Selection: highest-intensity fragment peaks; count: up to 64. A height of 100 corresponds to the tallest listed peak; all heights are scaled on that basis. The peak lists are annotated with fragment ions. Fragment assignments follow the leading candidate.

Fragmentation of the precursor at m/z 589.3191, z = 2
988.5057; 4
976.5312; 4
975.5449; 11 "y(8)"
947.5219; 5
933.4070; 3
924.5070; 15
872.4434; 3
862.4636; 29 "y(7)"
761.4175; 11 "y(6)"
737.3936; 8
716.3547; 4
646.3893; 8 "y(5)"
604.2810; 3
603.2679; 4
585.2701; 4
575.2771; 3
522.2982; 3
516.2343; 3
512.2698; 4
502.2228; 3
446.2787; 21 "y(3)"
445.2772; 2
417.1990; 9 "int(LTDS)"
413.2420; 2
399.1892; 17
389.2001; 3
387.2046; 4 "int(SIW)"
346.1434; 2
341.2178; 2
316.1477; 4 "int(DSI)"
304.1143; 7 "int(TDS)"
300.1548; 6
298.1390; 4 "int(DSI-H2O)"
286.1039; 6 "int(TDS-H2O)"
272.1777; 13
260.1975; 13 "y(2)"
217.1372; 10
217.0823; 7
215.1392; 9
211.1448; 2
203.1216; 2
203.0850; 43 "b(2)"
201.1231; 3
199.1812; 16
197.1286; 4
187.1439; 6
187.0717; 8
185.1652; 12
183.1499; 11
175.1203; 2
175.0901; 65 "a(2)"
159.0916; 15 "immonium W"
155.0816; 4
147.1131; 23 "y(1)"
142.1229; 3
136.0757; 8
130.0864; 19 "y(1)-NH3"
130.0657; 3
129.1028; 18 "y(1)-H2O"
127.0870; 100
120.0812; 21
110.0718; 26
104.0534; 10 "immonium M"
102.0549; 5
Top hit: AMLTDSIWIK
Conf.: 0.99
Calculated mass: 1176.6213 Da
Mass error: +2.0 ppm
Order not fixed by the main ion series: A1-M2, S6-I7

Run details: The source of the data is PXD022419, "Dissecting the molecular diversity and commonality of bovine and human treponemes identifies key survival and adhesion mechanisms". Proteins were digested with trypsin. The spectra were recorded on Q Exactive.